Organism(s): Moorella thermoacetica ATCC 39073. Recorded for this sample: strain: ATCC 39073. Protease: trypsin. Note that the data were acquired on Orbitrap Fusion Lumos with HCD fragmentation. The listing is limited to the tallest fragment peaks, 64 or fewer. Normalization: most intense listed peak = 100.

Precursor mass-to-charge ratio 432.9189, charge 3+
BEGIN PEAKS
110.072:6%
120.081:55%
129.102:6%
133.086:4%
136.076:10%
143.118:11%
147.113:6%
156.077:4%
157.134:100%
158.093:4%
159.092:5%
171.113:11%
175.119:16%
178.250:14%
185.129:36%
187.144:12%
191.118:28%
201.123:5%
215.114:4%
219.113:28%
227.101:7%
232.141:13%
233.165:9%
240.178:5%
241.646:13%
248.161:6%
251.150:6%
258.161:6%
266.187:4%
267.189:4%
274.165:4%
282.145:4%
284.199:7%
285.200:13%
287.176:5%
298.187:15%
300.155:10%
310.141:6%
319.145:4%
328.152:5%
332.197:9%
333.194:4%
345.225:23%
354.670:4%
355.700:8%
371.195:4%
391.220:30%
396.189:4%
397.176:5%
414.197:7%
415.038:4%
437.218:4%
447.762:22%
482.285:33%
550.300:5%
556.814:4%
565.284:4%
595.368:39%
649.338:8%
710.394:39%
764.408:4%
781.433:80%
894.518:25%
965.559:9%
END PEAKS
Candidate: ALFAIADLHLGR
Match confidence: confident
Mods: none
Theoretical neutral mass: 1295.7350 Da
Mass error: -0.1 ppm
Residues the ladder does not order: A1-L2
Assigned peaks:
175.119: y1
232.141: y2
345.225: y3
482.285: y4
241.646: y4++
595.368: y5
298.187: y5++
710.394: y6
355.700: y6++
781.433: y7
391.220: y7++
894.518: y8
447.762: y8++
965.559: y9
556.814: y10++
185.129: b2
332.197: b3
158.093: y1-NH3
215.114: y2-NH3
764.408: y7-NH3
157.134: a2
143.118: internal LG-CO
171.113: internal LG
191.118: internal FA-CO
219.113: internal FA
251.150: internal LH
300.155: internal IAD
371.195: internal AIAD
437.218: internal ADLH
110.072: H immonium
120.081: F immonium